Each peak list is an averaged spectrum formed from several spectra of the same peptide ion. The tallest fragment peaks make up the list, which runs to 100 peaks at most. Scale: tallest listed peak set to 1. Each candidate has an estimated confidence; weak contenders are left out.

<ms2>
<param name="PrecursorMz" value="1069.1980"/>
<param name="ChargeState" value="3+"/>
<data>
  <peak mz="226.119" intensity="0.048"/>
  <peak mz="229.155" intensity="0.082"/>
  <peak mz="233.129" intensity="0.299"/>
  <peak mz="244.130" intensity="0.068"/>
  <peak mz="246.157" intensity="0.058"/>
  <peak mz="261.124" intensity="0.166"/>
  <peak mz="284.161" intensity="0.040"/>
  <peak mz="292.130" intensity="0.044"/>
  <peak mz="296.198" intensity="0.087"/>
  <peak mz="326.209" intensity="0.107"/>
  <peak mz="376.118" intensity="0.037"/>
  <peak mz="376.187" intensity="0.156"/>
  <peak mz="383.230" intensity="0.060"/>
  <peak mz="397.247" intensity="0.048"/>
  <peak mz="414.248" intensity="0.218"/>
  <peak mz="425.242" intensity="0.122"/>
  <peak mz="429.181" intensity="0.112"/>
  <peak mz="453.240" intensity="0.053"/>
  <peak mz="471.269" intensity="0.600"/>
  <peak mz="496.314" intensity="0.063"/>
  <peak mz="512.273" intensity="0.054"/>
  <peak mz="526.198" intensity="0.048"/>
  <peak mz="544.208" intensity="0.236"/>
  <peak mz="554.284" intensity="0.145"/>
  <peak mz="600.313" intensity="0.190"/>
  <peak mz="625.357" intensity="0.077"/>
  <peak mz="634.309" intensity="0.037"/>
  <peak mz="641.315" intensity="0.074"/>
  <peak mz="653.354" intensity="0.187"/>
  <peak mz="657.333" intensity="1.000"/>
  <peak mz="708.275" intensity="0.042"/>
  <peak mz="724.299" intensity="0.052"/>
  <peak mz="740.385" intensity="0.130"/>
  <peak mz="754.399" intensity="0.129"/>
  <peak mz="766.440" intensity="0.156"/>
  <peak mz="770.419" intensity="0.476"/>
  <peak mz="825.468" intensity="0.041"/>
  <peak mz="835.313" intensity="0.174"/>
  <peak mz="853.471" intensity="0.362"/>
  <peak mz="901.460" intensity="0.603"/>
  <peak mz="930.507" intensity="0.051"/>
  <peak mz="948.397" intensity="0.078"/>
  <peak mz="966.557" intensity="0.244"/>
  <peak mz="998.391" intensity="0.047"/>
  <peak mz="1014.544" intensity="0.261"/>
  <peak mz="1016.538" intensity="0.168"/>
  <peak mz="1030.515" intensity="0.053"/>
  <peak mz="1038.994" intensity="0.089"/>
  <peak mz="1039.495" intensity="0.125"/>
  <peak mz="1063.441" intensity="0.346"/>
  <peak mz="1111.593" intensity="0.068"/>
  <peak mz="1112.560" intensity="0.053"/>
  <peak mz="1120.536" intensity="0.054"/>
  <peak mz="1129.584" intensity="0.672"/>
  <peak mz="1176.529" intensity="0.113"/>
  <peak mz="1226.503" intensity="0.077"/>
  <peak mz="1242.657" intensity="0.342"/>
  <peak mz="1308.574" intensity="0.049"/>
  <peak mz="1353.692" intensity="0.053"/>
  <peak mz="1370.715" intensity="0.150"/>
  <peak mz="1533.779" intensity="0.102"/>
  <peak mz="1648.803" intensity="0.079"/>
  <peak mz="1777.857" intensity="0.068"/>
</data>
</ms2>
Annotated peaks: 246.157 = y2+ +AR, 414.248 = y4+ +PA, 471.269 = y5+ +G, 600.313 = y6+ +E, 657.333 = y7+ +G, 770.419 = y8+ +I, 901.460 = y9+ +M, 1014.544 = y10+ +I, 1242.657 = y12+ +LD, 1370.715 = y13+ +Q, 1533.779 = y14+ +Y, 1648.803 = y15+ +D, 1777.857 = y16+ +E, 1038.994 = y19++ +PAM, 1120.536 = y20++ +Y, 397.247 = b4+, 496.314 = b5+ +V, 625.357 = b6+ +E, 754.399 = b7+ +E, 853.471 = b8+ +V, 966.557 = b9+ +L, 1353.692 = y13-NH3+, 825.468 = a8+, 226.119 = int GPA, 233.129 = int YP-CO, 261.124 = int YP, 284.161 = int SPV, 292.130 = int YQ, 296.198 = int PVV, 376.118 = int MED, 383.230 = int SPVV, 425.242 = int PVVE, 429.181 = int PAME, 544.208 = int PAMED, 554.284 = int PVVEE, 653.354 = int PVVEEV, 1039.495 = y19++ M+1
Sequence: LSPVVEEVLYPAMEDYQLDIMIGEGPAAR 0.99
Molecular formula: C143H225N33O46S2 | Calculated monoisotopic mass: 3204.5723 Da | Share of listed intensity explained: 70% | Backbone bonds with an ion: 20 of 28 | Taxon: Escherichia coli | Order taken from the database: L1-V4, P11-M13, L18-D19, P26-A27, A28-R29

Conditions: The sample under study is from Escherichia coli. Frag. method: HCD.